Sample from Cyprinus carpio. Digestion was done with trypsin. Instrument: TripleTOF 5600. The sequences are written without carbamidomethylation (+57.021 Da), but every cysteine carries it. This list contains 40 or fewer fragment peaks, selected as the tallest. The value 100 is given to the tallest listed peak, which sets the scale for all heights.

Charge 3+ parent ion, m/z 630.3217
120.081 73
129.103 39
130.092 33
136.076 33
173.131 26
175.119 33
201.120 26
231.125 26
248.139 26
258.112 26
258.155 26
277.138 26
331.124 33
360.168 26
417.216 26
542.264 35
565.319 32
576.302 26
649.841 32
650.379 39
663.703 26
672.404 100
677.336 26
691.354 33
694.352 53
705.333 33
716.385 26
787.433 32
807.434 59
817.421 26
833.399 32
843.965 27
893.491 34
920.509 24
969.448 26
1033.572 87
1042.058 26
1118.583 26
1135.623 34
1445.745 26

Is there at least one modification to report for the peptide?
None.

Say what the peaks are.
175.119 (y1 +R), 565.319 (y4 +KFD), 694.352 (y5 +E), 807.434 (y6 +I), 920.509 (y7 +L), 1135.623 (y9 +NT), 649.841 (y10++ +Y), 1445.745 (y11 +F), 201.120 (b2 +LS), 969.448 (b8), 677.336 (y5-NH3), 1118.583 (y9-NH3), 173.131 (a2), 331.124 (internal-SDQ), 120.081 (Imm-F), 136.076 (Imm-Y)

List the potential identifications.
1. LSDQFYNTLIEKFDR	very strong

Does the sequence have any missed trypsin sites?
The number of missed sites is 1: after K12.

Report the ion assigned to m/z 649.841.
At m/z 649.841 the ion is y10++, which denotes the last 10 residues (YNTLIEKFDR), charge 2+.